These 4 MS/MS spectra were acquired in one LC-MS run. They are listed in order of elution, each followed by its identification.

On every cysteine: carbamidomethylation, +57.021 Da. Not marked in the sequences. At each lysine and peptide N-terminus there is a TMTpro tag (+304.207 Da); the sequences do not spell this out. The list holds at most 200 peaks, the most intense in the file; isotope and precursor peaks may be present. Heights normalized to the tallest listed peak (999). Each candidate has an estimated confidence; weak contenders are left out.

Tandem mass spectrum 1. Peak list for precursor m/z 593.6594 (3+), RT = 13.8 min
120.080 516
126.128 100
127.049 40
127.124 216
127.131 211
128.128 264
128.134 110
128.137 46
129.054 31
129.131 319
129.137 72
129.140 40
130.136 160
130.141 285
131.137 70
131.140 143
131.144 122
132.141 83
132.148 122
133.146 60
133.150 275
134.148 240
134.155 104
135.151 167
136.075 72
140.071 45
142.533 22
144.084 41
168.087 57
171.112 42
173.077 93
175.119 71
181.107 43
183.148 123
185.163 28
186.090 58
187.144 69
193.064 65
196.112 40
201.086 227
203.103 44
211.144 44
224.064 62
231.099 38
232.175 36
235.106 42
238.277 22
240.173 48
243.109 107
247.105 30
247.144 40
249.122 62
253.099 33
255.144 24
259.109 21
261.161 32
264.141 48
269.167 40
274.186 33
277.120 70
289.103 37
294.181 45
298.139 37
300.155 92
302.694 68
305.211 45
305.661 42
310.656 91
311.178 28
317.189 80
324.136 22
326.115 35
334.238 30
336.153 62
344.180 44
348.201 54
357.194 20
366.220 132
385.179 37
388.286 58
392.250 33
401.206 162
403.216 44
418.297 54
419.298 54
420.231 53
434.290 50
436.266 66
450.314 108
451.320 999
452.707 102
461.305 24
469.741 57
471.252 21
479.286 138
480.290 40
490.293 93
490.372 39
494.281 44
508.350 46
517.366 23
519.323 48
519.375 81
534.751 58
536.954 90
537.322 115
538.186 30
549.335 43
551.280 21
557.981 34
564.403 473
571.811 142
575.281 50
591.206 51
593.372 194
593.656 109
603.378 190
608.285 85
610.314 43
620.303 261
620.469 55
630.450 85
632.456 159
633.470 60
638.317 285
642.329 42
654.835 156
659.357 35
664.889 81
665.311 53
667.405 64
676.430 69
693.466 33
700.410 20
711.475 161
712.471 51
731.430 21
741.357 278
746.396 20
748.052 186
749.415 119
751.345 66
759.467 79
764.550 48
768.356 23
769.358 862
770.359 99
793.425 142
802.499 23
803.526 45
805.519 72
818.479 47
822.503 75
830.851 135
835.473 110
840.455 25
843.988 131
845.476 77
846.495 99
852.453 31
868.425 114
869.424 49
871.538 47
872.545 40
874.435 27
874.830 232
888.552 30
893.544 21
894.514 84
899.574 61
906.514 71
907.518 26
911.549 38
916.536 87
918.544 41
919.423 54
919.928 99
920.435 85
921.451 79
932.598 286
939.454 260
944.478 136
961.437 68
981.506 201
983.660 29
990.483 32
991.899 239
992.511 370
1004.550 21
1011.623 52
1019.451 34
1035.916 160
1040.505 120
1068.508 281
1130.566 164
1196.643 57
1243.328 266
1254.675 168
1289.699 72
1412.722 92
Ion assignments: 451.32 y1 +K, 564.40 y2 +L, 711.48 y3 +F, 911.55 y5 +AE, 551.28 b2 +MD, 638.32 b3 +S, 769.36 b4 +M, 868.43 b5 +V, 939.45 b6 +A, 1068.51 b7 +E, 434.29 y1-NH3, 693.47 y3-H2O, 822.50 y4-H2O, 893.54 y5-H2O, 620.30 b3-H2O, 751.35 b4-H2O, 921.45 b6-H2O, 610.31 a3, 741.36 a4, 1040.51 a7, 300.16 internal-VAE, 120.08 immonium F, 126.13 tag reporter, 127.12 tag reporter, 127.13 tag reporter, 128.13 tag reporter, 128.13 tag reporter, 128.14 tag reporter, 129.13 tag reporter, 129.14 tag reporter, 129.14 tag reporter, 130.14 tag reporter, 130.14 tag reporter, 131.14 tag reporter, 131.14 tag reporter, 131.14 tag reporter, 132.14 tag reporter, 132.15 tag reporter, 133.15 tag reporter, 133.15 tag reporter, 134.15 tag reporter, 134.16 tag reporter, 135.15 tag reporter, 770.36 b4 iso1, 869.42 b5 iso1
Likeliest peptide: MDSMVAEFLK (99%)
Mods: only the fixed ones | Share of listed intensity explained: 43%

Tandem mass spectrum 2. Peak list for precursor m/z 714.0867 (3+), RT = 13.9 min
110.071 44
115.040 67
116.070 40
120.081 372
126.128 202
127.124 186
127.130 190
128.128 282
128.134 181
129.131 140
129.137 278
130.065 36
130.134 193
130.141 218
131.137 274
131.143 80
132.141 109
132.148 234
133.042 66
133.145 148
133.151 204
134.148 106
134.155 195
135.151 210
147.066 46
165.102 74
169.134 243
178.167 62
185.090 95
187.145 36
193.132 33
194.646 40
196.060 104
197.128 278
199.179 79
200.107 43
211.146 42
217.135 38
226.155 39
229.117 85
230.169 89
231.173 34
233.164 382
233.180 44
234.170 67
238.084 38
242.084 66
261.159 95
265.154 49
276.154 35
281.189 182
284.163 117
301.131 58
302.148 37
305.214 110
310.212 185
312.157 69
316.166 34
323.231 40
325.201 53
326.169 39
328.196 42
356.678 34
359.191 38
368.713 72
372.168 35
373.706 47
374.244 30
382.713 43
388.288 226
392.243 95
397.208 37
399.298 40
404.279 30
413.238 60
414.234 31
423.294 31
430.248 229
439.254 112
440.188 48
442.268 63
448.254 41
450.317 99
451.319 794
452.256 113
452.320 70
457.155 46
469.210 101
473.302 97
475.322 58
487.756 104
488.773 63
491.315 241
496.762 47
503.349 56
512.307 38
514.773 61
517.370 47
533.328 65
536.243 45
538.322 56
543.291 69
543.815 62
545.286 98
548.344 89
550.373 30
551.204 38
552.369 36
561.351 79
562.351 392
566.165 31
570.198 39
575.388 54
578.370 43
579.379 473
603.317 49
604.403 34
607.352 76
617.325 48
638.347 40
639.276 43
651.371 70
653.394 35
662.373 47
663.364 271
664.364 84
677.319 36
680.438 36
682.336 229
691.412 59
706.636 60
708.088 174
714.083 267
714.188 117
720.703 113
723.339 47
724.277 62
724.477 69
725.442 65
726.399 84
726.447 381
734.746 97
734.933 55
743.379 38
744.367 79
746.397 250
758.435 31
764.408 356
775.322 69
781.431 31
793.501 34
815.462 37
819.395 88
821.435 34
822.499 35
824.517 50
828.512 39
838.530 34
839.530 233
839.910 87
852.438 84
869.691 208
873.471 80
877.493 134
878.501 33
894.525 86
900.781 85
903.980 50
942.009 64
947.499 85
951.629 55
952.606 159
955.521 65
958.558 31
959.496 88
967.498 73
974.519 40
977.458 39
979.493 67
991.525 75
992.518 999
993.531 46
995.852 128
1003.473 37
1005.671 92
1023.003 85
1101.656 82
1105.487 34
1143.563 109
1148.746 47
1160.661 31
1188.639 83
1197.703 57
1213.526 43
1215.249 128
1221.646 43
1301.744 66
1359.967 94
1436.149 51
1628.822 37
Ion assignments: 451.32 y1 +K, 579.38 y2 +Q, 726.45 y3 +F, 839.53 y4 +L, 952.61 y5 +I, 1148.75 y7 +PV, 392.24 b1 +S, 491.32 b2 +V, 548.34 b3 +G, 663.36 b4 +N[+0.9840], 764.41 b5 +T, 877.49 b6 +I, 992.52 b7 +D, 1188.64 b9 +PV, 1301.74 b10 +I, 562.35 y2-NH3, 822.50 y4-NH3, 473.30 b2-H2O, 746.40 b5-H2O, 974.52 b7-H2O, 708.09 precursor-H2O^3, 714.08 precursor^3, 169.13 internal-PV-CO, 197.13 internal-PV, 229.12 internal-ID, 233.16 internal-LF-CO, 261.16 internal-LF, 310.21 internal-PVI, 312.16 internal-DPV, 326.17 internal-IDP, 374.24 internal-ILF, 423.29 internal-PVIL, 120.08 immonium F, 305.21 tag ion, 126.13 tag reporter, 127.12 tag reporter, 127.13 tag reporter, 128.13 tag reporter, 128.13 tag reporter, 129.13 tag reporter, 129.14 tag reporter, 130.13 tag reporter, 130.14 tag reporter, 131.14 tag reporter, 131.14 tag reporter, 132.14 tag reporter, 132.15 tag reporter, 133.15 tag reporter, 133.15 tag reporter, 134.15 tag reporter, 134.16 tag reporter, 135.15 tag reporter, 234.17 internal-LF-CO iso1, 452.32 y1 iso1, 664.36 b4 iso1, 878.50 b6 iso1, 993.53 b7 iso1
Likeliest peptide: SVGN[+0.9840]TIDPVILFQK (98%)
Mods: deamidation on N4 | Share of listed intensity explained: 55%

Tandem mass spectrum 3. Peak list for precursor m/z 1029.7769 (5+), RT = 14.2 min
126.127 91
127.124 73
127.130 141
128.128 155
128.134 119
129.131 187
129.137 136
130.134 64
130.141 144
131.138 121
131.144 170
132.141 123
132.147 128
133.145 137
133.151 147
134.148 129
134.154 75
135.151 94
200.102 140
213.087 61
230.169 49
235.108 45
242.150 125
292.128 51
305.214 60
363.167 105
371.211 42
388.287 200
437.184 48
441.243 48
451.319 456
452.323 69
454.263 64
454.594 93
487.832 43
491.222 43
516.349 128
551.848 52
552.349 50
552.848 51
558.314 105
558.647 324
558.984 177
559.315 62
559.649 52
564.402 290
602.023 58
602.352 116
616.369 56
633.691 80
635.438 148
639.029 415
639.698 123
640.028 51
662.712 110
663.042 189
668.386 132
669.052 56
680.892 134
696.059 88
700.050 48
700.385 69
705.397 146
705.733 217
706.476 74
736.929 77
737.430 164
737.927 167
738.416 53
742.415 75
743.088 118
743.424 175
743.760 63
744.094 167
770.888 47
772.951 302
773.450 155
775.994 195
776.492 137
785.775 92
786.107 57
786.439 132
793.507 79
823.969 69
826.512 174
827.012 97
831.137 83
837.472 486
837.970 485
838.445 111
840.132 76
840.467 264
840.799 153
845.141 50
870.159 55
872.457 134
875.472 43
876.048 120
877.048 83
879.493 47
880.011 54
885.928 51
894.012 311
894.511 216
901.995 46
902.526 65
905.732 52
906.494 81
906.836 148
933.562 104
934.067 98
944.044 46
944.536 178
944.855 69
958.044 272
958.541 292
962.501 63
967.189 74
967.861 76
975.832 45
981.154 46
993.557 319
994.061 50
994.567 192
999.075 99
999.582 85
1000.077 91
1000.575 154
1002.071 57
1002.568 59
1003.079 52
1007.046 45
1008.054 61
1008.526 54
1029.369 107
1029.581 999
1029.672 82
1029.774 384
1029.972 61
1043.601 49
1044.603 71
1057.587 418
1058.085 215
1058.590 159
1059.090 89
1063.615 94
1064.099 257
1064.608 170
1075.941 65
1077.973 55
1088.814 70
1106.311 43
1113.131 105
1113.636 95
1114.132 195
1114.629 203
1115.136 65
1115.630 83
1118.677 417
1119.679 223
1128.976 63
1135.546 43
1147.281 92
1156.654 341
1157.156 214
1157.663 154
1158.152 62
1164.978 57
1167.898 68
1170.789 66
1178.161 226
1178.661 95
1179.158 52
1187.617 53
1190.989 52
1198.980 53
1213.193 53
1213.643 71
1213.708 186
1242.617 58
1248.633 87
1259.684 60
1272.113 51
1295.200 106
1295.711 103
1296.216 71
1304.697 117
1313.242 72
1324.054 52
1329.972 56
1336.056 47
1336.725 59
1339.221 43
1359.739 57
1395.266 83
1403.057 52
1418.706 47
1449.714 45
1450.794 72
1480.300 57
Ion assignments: 451.32 y1 +K, 564.40 y2 +L, 635.44 y3 +A, 706.48 y4 +A, 793.51 y5 +S, 1118.68 y8 +PDL, 775.99 y9^2 +K, 826.51 y10^2 +T, 876.05 y11^2 +V, 933.56 y12^2 +D, 999.08 y13^2 +M, 1063.62 y14^2 +E, 1113.13 y15^2 +V, 1156.65 y16^2 +S, 1213.19 y17^2 +I, 551.85 b4^2, 616.37 b5^2 +E, 680.89 b6^2 +E, 454.26 b6^3, 737.43 b7^2 +I, 772.95 b8^2 +A, 837.47 b9^2 +E, 558.65 b9^3, 894.01 b10^2 +L, 958.04 b11^2 +Q, 639.03 b11^3, 993.56 b12^2 +A, 662.71 b12^3, 1057.59 b13^2 +Q, 705.40 b13^3, 1114.13 b14^2 +I, 743.09 b14^3, 1178.16 b15^2 +Q, 785.78 b15^3, 1259.68 b16^2 +Y, 840.13 b16^3, 1295.20 b17^2 +A, 906.49 b18^3 +Q, 1213.71 b5-H2O, 1450.79 b20-NH3^2, 200.10 internal-QA, 213.09 internal-PD, 235.11 internal-YA, 242.15 internal-LQ, 292.13 internal-QY, 363.17 internal-QYA, 441.24 internal-LQAQ, 491.22 internal-QYAQ, 305.21 tag ion, 126.13 tag reporter, 127.12 tag reporter, 127.13 tag reporter, 128.13 tag reporter, 128.13 tag reporter, 129.13 tag reporter, 129.14 tag reporter, 130.13 tag reporter, 130.14 tag reporter, 131.14 tag reporter, 131.14 tag reporter, 132.14 tag reporter, 132.15 tag reporter, 133.15 tag reporter, 133.15 tag reporter, 134.15 tag reporter, 134.15 tag reporter, 135.15 tag reporter, 452.32 y1 iso1, 454.59 b6^3 iso1, 552.35 b4^2 iso1, 552.85 b4^2 iso2, 558.98 b9^3 iso1, 559.32 b9^3 iso2, 559.65 b9^3 iso3, 663.04 b12^3 iso1, 705.73 b13^3 iso1, 737.93 b7^2 iso1, 743.42 b14^3 iso1, 743.76 b14^3 iso2, 744.09 b14^3 iso3, 773.45 b8^2 iso1, 776.49 y9^2 iso1, 786.11 b15^3 iso1, 786.44 b15^3 iso2, 827.01 y10^2 iso1, 837.97 b9^2 iso1, 840.47 b16^3 iso1, 840.80 b16^3 iso2, 894.51 b10^2 iso1, 906.84 b18^3 iso1, 934.07 y12^2 iso1, 958.54 b11^2 iso1, 994.06 b12^2 iso1, 994.57 b12^2 iso2, 999.58 y13^2 iso1, 1000.08 y13^2 iso2, 1000.58 y13^2 iso3, 1058.09 b13^2 iso1, 1058.59 b13^2 iso2, 1059.09 b13^2 iso3, 1113.64 y15^2 iso1, 1114.63 b14^2 iso1, 1115.14 b14^2 iso2, 1115.63 b14^2 iso3, 1119.68 y8 iso1, 1157.16 y16^2 iso1, 1157.66 y16^2 iso2, 1178.66 b15^2 iso1, 1179.16 b15^2 iso2, 1295.71 b17^2 iso1, 1296.22 b17^2 iso2
Likeliest peptide: KVHEEEIAELQAQIQYAQISVEMDVTKPDLSAALK via the M+3 peak (98%)
Mods: only the fixed ones | Share of listed intensity explained: 69%

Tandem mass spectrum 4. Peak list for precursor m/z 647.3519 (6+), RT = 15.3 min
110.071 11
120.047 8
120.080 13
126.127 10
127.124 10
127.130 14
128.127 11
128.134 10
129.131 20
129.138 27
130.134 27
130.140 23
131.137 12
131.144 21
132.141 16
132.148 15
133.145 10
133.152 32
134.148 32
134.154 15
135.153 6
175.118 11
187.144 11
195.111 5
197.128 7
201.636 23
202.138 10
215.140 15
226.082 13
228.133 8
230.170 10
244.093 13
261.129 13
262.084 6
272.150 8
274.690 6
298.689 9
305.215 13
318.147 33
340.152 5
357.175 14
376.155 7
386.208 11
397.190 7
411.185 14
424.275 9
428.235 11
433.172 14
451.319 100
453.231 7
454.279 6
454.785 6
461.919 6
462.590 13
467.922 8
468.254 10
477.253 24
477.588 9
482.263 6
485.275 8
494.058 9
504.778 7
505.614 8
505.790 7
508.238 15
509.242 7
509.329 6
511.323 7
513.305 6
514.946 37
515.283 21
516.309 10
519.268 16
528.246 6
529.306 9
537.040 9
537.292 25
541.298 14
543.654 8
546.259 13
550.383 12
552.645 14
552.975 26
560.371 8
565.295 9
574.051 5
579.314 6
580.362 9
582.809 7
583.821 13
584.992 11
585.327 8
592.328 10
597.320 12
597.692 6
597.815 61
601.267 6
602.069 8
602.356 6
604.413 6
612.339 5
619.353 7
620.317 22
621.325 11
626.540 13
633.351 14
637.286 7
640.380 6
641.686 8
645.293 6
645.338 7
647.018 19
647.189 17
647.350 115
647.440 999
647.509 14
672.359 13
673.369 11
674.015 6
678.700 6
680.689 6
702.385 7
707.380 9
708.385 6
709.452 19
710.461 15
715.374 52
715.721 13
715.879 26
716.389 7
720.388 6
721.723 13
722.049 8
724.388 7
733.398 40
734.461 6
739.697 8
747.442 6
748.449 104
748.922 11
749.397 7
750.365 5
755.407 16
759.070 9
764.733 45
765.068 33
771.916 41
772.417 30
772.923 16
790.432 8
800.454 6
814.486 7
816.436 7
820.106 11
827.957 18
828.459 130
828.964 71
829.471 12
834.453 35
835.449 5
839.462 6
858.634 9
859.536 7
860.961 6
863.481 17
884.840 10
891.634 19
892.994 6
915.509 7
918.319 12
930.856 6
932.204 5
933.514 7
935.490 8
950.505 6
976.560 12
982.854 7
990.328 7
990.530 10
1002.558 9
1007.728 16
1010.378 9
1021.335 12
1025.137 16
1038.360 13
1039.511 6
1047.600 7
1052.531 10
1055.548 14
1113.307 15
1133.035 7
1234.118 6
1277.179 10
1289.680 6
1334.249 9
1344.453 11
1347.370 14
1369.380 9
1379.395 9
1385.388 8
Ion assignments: 175.12 y1 +R, 519.27 y4 +CLA, 620.32 y5 +T, 733.40 y6 +L, 834.45 y7 +T, 933.51 y8 +V, 1289.68 y11 +NEL, 645.34 y11^2, 597.32 b8^2, 715.37 b10^2 +VH, 477.25 b10^3, 771.92 b11^2 +L, 514.95 b11^3, 828.46 b12^2 +L, 552.65 b12^3, 584.99 b13^3 +P, 678.70 b16^3 +PPS, 721.72 b17^3 +E, 764.73 b18^3 +E, 816.44 y7-H2O, 915.51 y8-H2O, 579.31 y10-H2O^2, 950.51 b6-NH3, 357.18 internal-LNE, 411.19 internal-PPSE, 508.24 internal-PPPSE, 110.07 immonium H, 120.08 immonium F, 305.22 tag ion, 126.13 tag reporter, 127.12 tag reporter, 127.13 tag reporter, 128.13 tag reporter, 128.13 tag reporter, 129.13 tag reporter, 129.14 tag reporter, 130.13 tag reporter, 130.14 tag reporter, 131.14 tag reporter, 131.14 tag reporter, 132.14 tag reporter, 132.15 tag reporter, 133.15 tag reporter, 133.15 tag reporter, 134.15 tag reporter, 134.15 tag reporter, 135.15 tag reporter, 477.59 b10^3 iso1, 509.24 internal-PPPSE iso1, 515.28 b11^3 iso1, 552.98 b12^3 iso1, 585.33 b13^3 iso1, 621.33 y5 iso1, 715.88 b10^2 iso1, 765.07 b18^3 iso1, 772.42 b11^2 iso1, 772.92 b11^2 iso2, 828.96 b12^2 iso1, 829.47 b12^2 iso2, 835.45 y7 iso1
Likeliest peptide: SGNTFRPEVHLLPPPSEELALNELVTLTCLAR via the M+1 peak (90%)
Mods: only the fixed ones | Share of listed intensity explained: 31%

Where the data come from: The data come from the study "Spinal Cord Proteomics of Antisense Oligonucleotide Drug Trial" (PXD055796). The sample material stems from Homo sapiens. Sample details: run type: fraction series; material: spinal cord tissue; extract: high-pH reversed-phase peptide fraction; fraction: 06. Digestion enzyme: trypsin. Recorded with HCD fragmentation (instrument: Orbitrap Astral).